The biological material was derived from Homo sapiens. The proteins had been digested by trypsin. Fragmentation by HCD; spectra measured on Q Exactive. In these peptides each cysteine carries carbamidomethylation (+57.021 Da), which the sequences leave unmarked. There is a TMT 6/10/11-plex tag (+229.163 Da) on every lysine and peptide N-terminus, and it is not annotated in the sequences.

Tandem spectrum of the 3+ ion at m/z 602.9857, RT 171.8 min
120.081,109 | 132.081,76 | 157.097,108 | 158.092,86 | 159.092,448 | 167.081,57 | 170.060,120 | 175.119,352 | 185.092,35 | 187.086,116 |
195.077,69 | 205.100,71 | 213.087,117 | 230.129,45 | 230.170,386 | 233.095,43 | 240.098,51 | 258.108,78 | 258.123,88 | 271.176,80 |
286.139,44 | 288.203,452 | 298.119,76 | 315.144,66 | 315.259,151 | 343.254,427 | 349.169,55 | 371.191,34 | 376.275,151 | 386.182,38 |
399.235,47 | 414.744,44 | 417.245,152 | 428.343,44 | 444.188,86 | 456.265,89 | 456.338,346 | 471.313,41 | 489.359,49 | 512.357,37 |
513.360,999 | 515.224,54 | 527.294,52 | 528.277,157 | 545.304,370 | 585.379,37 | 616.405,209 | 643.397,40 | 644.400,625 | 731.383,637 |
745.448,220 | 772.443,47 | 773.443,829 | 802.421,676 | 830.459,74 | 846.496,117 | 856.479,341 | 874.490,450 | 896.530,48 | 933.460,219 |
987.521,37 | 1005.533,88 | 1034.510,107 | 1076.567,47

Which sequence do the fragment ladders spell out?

With a charge of 3+, the precursor at m/z 602.9857 amounts to 1805.935 Da as a neutral molecule.

From a start of water plus a proton (19.018), the y ions read from the C-terminal end:
y1 175.119: +156.101 = R
y2 288.203: +113.084 = L/I
y3 417.245: +129.042 = E
y4 545.304: +128.059 = Q
y5 731.383: +186.079 = W
y6 802.421: +71.038 = A
y7 933.460: +131.039 = M
y8 1034.510: +101.050 = T
Remaining mass between the last y ion and MH+: 772.43 = a gap of unknown composition

The b ions, taken from the N-terminus, build up from a proton (1.007):
b1 343.254: +342.247 = L/I with the terminal +229.16
b2 456.338: +113.084 = L/I
b3 513.360: +57.022 = G
b4 644.400: +131.040 = M
b5 773.443: +129.043 = E
b6 874.490: +101.047 = T
b7 1005.533: +131.043 = M
b8 1076.567: +71.034 = A

LLGMETMAWQEIR matches; calculated mass 1805.937 Da. Note that the steps do not separate L from I.

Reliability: 99%
Marked peaks:
mz,ion
175.119,y1
288.203,y2
417.245,y3
545.304,y4
731.383,y5
802.421,y6
933.460,y7
1034.510,y8
343.254,b1
456.338,b2
513.360,b3
644.400,b4
773.443,b5
874.490,b6
1005.533,b7
1076.567,b8
158.092,y1-NH3
271.176,y2-NH3
399.235,y3-H2O
527.294,y4-H2O
528.277,y4-NH3
856.479,b6-H2O
987.521,b7-H2O
315.259,a1
428.343,a2
616.405,a4
745.448,a5
846.496,a6
205.100,TM-CO internal
230.129,AW-CO internal
233.095,TM internal
240.098,QE-H2O internal
258.108,QE internal
258.123,AW internal
315.144,WQ internal
371.191,QEI internal
386.182,AWQ internal
444.188,WQE internal
515.224,AWQE internal
159.092,Imm-W
230.170,cleaved tag